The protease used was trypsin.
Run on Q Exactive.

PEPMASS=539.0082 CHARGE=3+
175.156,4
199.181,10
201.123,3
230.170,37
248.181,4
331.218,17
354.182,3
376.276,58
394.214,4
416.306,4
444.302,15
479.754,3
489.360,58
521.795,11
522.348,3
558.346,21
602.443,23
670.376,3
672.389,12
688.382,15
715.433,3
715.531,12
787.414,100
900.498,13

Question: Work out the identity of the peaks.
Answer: 787.414 is b5+; 489.360 is y2+; 376.276 is y1+; 230.170 is tag ion; 602.443 is y3+; 558.346 is b3+; 331.218 is b1+; 444.302 is b2+; 900.498 is b6+; 715.531 is y4+; 672.389 is b4+; 416.306 is a2+

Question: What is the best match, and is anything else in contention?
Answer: (+229.16)-TINNDILLIK(+229.16)
Match probability: 99%

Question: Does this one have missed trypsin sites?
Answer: No, none.

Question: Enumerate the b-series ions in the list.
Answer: b1, b2, b3, b4, b5 and b6.

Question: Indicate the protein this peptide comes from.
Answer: chymotrypsin (ctrb.1, Q7SX97), residues 116 to 125; number of other genes with the same peptide: 1.